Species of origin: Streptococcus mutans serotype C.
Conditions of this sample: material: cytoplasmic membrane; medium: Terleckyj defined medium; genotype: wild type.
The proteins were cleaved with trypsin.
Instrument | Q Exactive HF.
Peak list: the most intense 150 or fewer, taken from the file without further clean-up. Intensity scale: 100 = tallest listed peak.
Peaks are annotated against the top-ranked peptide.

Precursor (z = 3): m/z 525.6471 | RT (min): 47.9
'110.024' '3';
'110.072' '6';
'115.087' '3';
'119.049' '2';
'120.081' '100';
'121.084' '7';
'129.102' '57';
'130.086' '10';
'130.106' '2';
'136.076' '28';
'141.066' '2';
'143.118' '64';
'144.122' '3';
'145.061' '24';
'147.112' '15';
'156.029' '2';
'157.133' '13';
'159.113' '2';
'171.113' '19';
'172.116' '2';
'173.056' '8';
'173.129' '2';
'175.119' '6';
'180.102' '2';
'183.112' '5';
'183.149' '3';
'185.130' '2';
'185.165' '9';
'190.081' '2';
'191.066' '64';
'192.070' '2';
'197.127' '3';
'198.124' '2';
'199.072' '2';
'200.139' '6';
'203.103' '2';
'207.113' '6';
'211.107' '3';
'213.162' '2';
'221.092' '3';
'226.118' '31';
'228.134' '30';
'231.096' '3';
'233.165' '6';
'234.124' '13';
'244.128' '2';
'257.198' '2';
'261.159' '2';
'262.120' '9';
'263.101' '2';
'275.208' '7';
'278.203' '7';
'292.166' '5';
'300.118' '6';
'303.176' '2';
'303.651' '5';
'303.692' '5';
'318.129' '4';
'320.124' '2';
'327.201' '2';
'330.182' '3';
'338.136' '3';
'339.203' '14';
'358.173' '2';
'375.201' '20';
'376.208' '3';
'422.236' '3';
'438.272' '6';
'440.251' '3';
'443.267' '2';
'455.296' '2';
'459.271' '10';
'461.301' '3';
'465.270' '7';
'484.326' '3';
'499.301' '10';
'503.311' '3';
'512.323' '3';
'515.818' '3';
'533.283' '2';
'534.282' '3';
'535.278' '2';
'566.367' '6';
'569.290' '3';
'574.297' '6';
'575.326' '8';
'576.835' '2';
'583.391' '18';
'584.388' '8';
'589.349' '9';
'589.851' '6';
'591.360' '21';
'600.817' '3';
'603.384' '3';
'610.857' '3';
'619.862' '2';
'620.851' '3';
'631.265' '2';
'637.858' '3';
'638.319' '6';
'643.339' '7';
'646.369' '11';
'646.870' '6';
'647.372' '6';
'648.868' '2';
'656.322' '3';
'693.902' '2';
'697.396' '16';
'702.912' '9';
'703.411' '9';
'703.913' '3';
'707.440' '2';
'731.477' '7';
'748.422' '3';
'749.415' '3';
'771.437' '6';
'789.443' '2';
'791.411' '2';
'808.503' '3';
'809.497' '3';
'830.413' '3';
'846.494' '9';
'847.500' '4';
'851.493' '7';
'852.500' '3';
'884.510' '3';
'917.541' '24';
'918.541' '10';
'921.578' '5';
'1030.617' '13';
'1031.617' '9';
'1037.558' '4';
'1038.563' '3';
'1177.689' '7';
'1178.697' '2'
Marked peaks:
147.112: y(1)
275.208: y(2)
603.384: y(5)
731.477: y(6)
846.494: y(7)
917.541: y(8)
459.271: y(8)++
1030.617: y(9)
515.818: y(9)++
1177.689: y(10)
589.349: y(10)++
646.369: y(11)++
702.912: y(12)++
171.113: b(2)
129.102: y(1)-H2O
130.086: y(1)-NH3
257.198: y(2)-H2O
484.326: y(4)-H2O
637.858: y(11)-NH3++
693.902: y(12)-H2O++
143.118: a(2)
327.201: int VIN
375.201: int INF
120.081: imm(F)
121.084: imm(F) isotope
130.106: y(1)-H2O isotope
144.122: a(2) isotope
172.116: b(2) isotope
376.208: int INF isotope
589.851: y(10)++ isotope
646.870: y(11)++ isotope
647.372: y(11)++ 2nd isotope
703.411: y(12)++ isotope
703.913: y(12)++ 2nd isotope
847.500: y(7) isotope
918.541: y(8) isotope
1031.617: y(9) isotope
1178.697: y(10) isotope
Top candidate: AVINFLADKTNLKK
Assignment confidence: 0.99
Modified residues: none
Chemical formula: C72H123N19O20
Monoisotopic mass: 1573.9192 Da
Precursor error: +0.2 ppm
Explained intensity: 45%
Bonds covered: 10 of 13
Protein: 4-alpha-glucanotransferase (malQ, A0AAX1K2T7)
Location: 115-128
Observed mass: 1573.919 Da